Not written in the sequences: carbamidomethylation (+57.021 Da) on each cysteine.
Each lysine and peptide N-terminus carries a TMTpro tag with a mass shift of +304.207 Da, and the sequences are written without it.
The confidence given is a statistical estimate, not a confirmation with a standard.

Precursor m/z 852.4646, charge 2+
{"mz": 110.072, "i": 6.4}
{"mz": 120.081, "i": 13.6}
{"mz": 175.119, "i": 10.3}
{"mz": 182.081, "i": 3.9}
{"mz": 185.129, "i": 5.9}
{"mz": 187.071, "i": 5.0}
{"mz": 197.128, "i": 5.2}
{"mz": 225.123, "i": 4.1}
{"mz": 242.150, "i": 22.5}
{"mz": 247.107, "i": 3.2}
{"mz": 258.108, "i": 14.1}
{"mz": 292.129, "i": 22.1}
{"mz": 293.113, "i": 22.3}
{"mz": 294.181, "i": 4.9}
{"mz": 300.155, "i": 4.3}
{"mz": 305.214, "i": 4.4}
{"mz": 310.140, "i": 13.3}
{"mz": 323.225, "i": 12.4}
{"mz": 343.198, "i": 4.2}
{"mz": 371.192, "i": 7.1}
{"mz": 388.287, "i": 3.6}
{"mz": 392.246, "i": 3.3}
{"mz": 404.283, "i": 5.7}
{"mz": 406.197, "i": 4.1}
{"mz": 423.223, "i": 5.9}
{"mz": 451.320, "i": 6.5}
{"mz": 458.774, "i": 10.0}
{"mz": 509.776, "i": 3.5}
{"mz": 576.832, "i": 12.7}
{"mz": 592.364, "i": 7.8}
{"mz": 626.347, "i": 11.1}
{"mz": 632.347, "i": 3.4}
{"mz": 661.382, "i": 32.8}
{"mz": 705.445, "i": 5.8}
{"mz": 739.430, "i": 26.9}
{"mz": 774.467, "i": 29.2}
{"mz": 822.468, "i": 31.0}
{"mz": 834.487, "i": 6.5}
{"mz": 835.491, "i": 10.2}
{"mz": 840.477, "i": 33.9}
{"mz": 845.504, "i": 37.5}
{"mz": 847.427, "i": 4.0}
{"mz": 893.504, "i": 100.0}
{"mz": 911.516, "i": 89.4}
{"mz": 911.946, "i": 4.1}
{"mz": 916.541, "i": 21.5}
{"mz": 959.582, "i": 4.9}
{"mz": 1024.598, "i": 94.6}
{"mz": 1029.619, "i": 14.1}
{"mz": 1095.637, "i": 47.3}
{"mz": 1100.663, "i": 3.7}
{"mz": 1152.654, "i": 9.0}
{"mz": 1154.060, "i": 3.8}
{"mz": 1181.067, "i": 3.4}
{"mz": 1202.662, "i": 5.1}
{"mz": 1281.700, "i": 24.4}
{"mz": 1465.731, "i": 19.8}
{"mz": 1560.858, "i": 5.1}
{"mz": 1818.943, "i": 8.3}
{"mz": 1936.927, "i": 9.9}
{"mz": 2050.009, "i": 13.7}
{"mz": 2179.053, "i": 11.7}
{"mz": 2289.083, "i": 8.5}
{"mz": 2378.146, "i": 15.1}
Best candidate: SSFITALAGELQY
ID confidence: 0.99
Modifications: only the fixed ones; Calculated mass: 1702.9102 Da; Precursor error: +2.6 ppm; Matched intensity: 62%; Backbone bonds with an ion: 11 of 12; Termini: one end was not made by the enzyme
Matched peaks: 893.504 b6-H2O, 1024.598 b7, 911.516 b6, 1095.637 b8, 840.477 b5, 822.468 b5-H2O, 739.430 b4, 1281.700 b10, 242.150 LQ internal, 293.113 y2-NH3, 292.129 y2-H2O, 258.108 AGE internal, 120.081 imm. F, 310.140 y2, 626.347 b3, 1152.654 b9, 371.192 ELQ internal, 185.129 AL internal, 423.223 y3, 187.071 GE internal, 305.214 tag ion, 300.155 GEL internal, 406.197 y3-NH3, 847.427 y8-NH3, 182.081 y1, 392.246 b1

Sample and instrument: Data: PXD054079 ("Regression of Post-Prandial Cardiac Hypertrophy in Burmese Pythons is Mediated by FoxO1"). In terms of species, the sample is from Python bivittatus. Proteolysis: trypsin. The mass spectrometer used for acquisition was Q Exactive HF-X. Fragment m/z values are singly charged equivalents where a charge could be assigned, and as recorded otherwise.